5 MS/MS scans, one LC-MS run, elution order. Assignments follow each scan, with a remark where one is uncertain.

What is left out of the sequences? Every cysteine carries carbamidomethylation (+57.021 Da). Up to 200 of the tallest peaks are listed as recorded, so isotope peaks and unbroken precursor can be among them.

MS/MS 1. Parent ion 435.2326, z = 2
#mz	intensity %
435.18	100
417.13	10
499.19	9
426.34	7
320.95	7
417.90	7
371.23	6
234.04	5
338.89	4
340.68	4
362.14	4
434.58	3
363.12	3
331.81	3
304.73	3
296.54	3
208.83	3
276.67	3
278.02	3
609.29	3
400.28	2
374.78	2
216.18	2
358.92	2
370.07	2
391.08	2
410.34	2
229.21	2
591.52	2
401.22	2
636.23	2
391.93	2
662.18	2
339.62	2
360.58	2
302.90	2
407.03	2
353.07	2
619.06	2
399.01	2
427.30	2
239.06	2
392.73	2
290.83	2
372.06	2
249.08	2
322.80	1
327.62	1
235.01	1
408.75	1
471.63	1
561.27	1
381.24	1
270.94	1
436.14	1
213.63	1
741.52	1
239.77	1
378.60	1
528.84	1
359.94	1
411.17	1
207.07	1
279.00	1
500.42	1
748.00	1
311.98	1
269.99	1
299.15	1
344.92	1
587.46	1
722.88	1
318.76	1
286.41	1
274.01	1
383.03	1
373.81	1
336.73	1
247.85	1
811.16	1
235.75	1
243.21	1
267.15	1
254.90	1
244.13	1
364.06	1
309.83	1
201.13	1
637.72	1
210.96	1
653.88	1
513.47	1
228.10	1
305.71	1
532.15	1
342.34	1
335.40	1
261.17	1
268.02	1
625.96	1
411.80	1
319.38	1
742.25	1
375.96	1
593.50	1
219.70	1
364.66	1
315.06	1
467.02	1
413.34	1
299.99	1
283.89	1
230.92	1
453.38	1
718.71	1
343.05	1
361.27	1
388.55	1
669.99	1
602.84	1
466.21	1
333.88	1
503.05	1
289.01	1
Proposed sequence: RVNEHSK [very low]
Interpreted peaks: 499.19 = b4, 426.34 = precursor-H2O 2+, 371.23 = y3, 234.04 = y2, 362.14 = b6 2+, 370.07 = b3, 636.23 = b5, 239.06 = b2-NH3, 372.06 = y3 isotope, 228.10 = a2

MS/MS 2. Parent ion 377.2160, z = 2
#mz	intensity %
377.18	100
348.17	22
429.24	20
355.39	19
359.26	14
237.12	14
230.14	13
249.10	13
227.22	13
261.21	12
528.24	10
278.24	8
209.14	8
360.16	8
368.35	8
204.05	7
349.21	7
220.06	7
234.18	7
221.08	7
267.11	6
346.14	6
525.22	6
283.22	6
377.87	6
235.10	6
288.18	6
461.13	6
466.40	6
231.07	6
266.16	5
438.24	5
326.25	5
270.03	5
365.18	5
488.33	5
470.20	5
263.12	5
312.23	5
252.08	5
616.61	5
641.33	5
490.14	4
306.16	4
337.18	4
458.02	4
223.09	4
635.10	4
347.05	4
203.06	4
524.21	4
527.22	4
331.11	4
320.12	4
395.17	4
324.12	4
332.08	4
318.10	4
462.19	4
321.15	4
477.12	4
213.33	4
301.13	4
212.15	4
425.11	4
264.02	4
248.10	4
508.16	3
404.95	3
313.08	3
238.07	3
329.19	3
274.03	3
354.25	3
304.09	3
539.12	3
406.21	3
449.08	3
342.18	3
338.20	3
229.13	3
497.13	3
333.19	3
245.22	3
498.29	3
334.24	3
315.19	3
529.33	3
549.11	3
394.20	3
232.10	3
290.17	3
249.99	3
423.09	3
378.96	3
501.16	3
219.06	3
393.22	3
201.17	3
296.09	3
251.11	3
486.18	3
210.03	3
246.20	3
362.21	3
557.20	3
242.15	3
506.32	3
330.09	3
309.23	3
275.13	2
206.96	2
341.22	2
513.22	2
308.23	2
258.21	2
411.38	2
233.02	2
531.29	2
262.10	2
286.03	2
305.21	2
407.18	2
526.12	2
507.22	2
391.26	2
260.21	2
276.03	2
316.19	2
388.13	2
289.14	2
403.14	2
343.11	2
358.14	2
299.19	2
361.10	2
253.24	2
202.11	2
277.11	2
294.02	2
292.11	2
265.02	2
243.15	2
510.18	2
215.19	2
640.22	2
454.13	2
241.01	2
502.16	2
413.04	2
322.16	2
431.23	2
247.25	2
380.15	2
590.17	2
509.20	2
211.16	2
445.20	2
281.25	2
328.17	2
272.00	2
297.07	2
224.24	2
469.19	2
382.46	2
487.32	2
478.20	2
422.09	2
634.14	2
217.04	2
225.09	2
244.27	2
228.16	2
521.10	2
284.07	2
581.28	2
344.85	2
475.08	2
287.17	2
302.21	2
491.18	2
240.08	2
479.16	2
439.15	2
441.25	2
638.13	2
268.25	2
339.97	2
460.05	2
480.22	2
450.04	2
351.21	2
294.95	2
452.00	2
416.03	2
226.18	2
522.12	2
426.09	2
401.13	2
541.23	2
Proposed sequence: no confident match

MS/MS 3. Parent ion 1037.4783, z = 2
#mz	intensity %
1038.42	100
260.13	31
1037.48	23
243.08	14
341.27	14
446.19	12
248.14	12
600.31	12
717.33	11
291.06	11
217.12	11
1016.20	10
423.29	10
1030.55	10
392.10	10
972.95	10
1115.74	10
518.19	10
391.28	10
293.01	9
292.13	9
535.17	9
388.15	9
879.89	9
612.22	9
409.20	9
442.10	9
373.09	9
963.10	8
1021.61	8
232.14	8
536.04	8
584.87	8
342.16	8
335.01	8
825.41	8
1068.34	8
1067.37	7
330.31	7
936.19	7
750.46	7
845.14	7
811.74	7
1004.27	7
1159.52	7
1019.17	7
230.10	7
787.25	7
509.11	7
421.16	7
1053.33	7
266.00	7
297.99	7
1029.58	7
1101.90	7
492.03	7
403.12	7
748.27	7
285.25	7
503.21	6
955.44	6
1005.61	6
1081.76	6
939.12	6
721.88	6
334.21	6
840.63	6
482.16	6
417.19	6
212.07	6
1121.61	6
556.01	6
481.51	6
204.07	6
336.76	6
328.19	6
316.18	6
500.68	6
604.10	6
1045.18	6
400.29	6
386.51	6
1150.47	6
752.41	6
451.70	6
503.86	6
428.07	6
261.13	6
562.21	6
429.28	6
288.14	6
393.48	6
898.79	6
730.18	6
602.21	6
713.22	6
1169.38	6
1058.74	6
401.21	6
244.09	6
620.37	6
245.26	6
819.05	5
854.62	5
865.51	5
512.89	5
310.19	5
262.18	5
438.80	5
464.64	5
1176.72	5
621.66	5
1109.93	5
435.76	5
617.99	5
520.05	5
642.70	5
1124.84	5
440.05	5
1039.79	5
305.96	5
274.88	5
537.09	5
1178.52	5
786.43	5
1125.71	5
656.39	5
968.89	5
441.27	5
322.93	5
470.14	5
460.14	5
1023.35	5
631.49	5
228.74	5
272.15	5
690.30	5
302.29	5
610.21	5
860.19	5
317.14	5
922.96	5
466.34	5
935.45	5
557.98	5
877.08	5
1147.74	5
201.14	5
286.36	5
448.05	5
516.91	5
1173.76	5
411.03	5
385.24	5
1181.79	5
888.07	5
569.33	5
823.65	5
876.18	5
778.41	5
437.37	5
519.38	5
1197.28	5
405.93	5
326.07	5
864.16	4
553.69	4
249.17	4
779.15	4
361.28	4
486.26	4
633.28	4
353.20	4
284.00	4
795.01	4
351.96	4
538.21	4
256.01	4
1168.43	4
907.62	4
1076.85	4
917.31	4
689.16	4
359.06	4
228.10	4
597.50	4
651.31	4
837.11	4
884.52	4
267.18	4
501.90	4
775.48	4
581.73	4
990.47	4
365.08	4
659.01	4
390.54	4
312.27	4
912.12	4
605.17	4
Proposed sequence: no confident match

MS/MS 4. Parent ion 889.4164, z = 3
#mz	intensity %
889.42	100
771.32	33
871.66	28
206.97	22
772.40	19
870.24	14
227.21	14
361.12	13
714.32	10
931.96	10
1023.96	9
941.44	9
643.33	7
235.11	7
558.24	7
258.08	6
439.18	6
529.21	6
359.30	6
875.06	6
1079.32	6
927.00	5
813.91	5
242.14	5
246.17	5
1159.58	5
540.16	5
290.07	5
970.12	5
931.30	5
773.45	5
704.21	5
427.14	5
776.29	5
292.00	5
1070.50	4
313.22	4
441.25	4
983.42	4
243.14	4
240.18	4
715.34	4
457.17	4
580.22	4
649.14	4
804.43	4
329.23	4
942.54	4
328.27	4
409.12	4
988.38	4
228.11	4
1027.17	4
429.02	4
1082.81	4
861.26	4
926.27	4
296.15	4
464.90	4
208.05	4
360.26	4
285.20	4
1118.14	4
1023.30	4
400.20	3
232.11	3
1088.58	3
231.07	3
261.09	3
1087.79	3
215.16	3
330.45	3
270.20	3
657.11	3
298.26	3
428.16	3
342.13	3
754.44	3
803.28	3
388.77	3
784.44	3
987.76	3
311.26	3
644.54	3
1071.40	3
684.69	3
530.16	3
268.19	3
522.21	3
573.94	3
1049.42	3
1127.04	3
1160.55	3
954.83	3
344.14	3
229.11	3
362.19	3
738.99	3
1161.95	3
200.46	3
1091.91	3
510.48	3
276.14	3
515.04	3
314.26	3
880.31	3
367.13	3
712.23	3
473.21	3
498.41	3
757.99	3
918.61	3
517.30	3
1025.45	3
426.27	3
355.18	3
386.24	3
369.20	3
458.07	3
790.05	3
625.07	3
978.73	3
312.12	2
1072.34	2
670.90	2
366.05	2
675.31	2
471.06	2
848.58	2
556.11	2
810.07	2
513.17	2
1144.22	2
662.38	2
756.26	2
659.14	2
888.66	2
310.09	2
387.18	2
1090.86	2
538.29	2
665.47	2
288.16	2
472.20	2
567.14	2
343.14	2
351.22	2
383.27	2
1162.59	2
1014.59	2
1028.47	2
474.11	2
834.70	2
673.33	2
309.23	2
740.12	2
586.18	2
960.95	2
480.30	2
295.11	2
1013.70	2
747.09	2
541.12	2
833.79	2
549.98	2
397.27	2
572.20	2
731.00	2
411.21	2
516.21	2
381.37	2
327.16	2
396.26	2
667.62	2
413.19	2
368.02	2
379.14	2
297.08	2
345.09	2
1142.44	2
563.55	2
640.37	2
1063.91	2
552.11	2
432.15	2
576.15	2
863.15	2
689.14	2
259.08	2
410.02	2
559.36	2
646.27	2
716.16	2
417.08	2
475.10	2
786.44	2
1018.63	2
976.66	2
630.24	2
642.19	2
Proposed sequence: no reliable match

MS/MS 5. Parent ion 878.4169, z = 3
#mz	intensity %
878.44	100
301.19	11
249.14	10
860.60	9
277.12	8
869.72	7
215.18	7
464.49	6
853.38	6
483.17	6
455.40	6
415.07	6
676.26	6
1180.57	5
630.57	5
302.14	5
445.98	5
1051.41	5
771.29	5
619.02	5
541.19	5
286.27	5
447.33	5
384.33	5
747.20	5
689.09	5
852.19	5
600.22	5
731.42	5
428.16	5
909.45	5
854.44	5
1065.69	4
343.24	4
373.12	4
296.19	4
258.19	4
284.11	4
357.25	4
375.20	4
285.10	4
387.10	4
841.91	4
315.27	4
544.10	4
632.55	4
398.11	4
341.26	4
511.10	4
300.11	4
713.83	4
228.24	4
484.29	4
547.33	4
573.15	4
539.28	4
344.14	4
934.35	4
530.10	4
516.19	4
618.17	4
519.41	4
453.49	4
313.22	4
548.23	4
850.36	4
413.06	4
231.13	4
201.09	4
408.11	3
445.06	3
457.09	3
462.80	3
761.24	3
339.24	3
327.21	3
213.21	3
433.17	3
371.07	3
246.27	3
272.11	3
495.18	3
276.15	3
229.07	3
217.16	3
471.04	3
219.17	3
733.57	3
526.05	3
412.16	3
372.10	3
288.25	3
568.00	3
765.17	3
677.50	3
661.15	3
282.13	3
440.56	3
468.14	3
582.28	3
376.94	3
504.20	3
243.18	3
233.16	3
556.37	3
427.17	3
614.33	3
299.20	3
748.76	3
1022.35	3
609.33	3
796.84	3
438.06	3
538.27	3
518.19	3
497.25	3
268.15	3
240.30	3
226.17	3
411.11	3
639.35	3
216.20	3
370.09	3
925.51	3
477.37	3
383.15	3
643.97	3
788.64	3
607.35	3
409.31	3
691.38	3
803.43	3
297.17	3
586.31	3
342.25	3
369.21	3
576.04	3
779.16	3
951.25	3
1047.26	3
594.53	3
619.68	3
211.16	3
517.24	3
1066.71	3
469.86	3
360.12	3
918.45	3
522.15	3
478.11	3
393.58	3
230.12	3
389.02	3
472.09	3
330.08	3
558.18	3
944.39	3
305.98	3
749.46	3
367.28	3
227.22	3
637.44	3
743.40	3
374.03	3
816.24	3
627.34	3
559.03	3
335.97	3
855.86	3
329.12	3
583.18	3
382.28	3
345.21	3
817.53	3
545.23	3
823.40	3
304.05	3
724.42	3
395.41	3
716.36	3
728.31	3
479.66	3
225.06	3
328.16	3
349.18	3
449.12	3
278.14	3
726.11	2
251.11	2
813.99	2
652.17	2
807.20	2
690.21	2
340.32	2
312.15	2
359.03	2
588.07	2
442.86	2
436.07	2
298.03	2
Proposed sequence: not identified

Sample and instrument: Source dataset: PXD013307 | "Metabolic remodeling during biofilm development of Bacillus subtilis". Taxonomy: Bacillus subtilis subsp. subtilis NCIB 3610 = ATCC 6051 = DSM 10. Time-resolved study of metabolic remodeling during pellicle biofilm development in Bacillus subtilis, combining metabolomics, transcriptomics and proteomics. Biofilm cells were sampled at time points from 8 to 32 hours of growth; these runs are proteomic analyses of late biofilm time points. Conditions of this sample: strain: NCIB 3610; material: pellicle biofilm cells; time: 32 h. Protein digestion was performed with trypsin. Peptides were fragmented with HCD. MS2 resolution: low (0.5 m/z tolerance).